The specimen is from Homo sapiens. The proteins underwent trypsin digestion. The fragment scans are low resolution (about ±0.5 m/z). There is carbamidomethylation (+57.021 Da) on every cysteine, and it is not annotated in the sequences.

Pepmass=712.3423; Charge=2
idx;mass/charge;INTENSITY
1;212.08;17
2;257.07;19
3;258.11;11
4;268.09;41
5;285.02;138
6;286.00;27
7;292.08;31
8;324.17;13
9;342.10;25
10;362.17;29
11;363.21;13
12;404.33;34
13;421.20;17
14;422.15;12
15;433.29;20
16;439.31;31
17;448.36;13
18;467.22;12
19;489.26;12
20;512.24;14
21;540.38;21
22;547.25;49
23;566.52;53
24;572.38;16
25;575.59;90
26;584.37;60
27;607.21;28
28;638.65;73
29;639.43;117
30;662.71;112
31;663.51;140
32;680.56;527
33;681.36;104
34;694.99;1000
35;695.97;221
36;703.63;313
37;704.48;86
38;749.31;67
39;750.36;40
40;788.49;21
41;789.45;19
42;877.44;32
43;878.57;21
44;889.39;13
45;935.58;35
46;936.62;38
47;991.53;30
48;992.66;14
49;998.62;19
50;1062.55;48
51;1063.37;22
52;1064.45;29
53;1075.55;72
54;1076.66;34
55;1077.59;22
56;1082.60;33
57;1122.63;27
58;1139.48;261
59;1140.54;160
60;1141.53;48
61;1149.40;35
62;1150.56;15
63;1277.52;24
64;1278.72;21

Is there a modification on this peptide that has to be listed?
Yes. Reportable: oxidation on M4.

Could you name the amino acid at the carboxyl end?
Lysine (K)

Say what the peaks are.
703.63	p-H2O++
1139.48	y10
1140.54	y10 isotope
285.02	b2
639.43	b11++
575.59	b10++
749.31	b6
547.25	y5
1062.55	b9
268.09	b2-NH3
750.36	b6 isotope
1149.40	b10
935.58	y8
1082.60	y9
877.44	b7
991.53	b8
362.17	y3
1064.45	y9-H2O
342.10	b3
1277.52	b11
1063.37	b9 isotope
1278.72	b11 isotope
788.49	y7
878.57	b7 isotope
1150.56	b10 isotope
992.66	b8 isotope

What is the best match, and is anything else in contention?
FHGM[+15.9949]FLQNASQK
Est. probability: 0.99
Could also be: -

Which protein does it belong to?
TAF5-like RNA polymerase II p300/CBP-associated factor-associated factor 65 kDa subunit 5L (TAF5L, O75529), residues 123 to 134.

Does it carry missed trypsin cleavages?
No, none.